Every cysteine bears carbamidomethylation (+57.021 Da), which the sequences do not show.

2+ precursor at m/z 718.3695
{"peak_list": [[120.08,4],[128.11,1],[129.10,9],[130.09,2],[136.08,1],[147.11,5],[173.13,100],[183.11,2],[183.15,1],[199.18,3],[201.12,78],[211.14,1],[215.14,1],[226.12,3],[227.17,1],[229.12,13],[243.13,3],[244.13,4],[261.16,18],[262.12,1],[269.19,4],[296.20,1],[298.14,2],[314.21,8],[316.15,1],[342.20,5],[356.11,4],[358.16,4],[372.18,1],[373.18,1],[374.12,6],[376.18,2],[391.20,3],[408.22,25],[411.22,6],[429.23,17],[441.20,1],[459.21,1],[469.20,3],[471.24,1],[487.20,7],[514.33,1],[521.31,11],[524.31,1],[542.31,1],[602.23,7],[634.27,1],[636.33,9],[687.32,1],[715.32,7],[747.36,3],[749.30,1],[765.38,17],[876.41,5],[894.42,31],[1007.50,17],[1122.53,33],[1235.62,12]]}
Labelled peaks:
147.11,y1
261.16,y2
408.22,y3
521.31,y4
636.33,y5
765.38,y6
894.42,y7
1007.50,y8
1122.53,y9
1235.62,y10
201.12,b2
314.21,b3
429.23,b4
542.31,b5
129.10,y1-H2O
130.09,y1-NH3
244.13,y2-NH3
391.20,y3-NH3
747.36,y6-H2O
876.41,y7-H2O
183.11,b2-H2O
296.20,b3-H2O
411.22,b4-H2O
524.31,b5-H2O
173.13,a2
199.18,int LL-CO
215.14,int IE-CO
227.17,int LL
229.12,int LD
243.13,int IE
262.12,int FN
342.20,int LLD
356.11,int EED-H2O
358.16,int DIE
372.18,int IEE
374.12,int EED
376.18,int DIF
471.24,int LDIE
487.20,int DIEE
120.08,imm. F
Suggested sequence: SLLDIEEDIFNK (firm)
Molecular formula: C64H102N14O23; Theoretical neutral mass: 1434.7242 Da; Precursor error: +0.2 ppm; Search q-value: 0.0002; Species: Verticillium dahliae; Observed mass: 1434.724 Da; Order not shown by the fragments: S1-L2

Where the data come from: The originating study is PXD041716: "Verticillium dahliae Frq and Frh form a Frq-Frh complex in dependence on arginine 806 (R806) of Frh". Sample species: Verticillium dahliae JR2. Sample details: strain: JR2; material: mycelium; medium: simulated xylem medium; time: 2 days; extract: GFP pull-down eluate. Cleavage enzyme: trypsin. These spectra were measured on Q Exactive HF. Multiply charged fragments may be listed at their singly charged m/z, since the data were charge-deconvoluted.